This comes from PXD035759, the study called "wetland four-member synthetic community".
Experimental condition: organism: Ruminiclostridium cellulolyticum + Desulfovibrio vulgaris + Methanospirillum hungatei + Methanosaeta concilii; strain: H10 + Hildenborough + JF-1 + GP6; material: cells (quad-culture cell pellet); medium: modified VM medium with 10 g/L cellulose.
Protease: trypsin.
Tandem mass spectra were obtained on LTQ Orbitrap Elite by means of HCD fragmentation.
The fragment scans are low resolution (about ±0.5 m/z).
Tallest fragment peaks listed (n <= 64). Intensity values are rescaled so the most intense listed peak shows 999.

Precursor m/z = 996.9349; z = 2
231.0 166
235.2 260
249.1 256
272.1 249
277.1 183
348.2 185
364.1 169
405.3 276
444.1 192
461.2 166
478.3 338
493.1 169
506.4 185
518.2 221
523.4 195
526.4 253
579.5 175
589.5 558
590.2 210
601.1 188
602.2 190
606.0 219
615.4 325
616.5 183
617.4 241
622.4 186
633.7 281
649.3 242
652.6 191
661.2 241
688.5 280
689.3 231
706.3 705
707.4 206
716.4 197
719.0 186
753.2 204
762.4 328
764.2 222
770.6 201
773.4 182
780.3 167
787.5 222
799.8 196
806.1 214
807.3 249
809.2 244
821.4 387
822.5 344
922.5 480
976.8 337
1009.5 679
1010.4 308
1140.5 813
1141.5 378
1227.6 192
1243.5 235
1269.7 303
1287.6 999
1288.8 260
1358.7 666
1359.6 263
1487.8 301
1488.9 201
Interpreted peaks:
649.3 → y5
821.4 → y7 +DG
922.5 → y8 +T
1009.5 → y9 +S
1140.5 → y10 +M
1287.6 → y11 +F
1358.7 → y12 +A
1487.8 → y13 +E
272.1 → b3 +VGD
506.4 → b5 +SF
617.4 → b6-H2O
478.3 → a5
688.5 → y6-H2O or b7-H2O
706.3 → b7 or y6
1010.4 → y9 M+1
1141.5 → y10 M+1
1288.8 → y11 M+1
1359.6 → y12 M+1
1488.9 → y13 M+1
Match: VGDSFEAFMSTDGTNWTK
ID confidence: 99%
Mods: none; Elemental formula: C87H125N21O31S; Precursor mass error: -0.9 ppm; Protein match: cellulase (Ccel_2442, B8I606); Protein's organism: Ruminiclostridium cellulolyticum; Observed mass: 1991.855 Da; Stretches of unproven order: V1-D3, S4-F5, D12-G13, T14-K18